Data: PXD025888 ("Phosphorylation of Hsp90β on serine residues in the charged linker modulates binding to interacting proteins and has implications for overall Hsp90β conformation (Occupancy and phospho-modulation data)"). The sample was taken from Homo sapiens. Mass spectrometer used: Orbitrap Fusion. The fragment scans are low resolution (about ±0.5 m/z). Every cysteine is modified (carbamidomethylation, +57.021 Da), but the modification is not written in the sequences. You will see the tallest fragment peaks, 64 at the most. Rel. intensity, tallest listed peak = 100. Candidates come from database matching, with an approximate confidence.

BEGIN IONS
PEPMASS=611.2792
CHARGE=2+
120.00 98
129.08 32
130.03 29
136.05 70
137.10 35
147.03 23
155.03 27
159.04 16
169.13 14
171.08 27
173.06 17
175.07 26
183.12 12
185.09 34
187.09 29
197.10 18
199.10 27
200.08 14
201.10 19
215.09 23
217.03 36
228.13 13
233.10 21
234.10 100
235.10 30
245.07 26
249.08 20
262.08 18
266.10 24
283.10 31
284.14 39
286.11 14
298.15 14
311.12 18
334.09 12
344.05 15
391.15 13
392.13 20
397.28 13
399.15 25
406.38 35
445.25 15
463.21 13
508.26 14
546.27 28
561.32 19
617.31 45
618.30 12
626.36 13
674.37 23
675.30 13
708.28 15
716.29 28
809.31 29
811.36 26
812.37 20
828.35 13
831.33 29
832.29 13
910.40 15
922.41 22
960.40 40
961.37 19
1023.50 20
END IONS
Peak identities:
155.03 → y1 +K[Label:13C(6)15N(2)]
284.14 → y2 +E
399.15 → y3 +D
546.27 → y4 +F
617.31 → y5 +A
716.29 → y6 +V
831.33 → y7 +D
960.40 → y8 +E
262.08 → b2 +NF
391.15 → b3 +E
266.10 → y2-18
245.07 → b2-17
234.10 → a2
910.40 → a8
120.00 → imm(F)
618.30 → y5 isotope
832.29 → y7 isotope
961.37 → y8 isotope
ID: NFEDVAFDEK[Label:13C(6)15N(2)], 0.99
Modifications: a heavy SILAC label on K10 | Formula: C48[13C]6H76N10[15N]2O20 | Intensity explained: 37% | Bonds covered: 8 of 9 | Residues whose order the peaks leave open: N1-F2